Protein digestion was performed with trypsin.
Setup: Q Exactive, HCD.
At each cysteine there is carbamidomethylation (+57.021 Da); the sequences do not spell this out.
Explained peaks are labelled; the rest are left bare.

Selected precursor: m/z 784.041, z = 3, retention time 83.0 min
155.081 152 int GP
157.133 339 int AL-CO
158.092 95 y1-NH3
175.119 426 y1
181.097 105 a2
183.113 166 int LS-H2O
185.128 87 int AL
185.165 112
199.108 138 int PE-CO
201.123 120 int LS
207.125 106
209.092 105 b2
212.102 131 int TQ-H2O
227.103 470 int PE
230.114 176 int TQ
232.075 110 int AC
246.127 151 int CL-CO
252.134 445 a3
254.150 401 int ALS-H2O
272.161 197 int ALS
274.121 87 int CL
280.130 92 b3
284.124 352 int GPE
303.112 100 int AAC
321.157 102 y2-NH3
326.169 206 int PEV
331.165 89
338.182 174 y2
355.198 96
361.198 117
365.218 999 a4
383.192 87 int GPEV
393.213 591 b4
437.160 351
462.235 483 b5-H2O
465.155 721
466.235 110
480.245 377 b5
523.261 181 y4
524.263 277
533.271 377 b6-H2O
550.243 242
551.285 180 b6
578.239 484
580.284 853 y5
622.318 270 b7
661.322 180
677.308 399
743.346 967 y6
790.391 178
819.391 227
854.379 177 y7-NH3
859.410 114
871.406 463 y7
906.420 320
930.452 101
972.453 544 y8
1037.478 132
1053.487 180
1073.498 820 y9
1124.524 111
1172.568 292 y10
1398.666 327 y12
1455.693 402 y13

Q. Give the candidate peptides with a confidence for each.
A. {"[Gln->pyro-Glu]-QPALSAACLGPEVTTQYGGQYR": "99%"}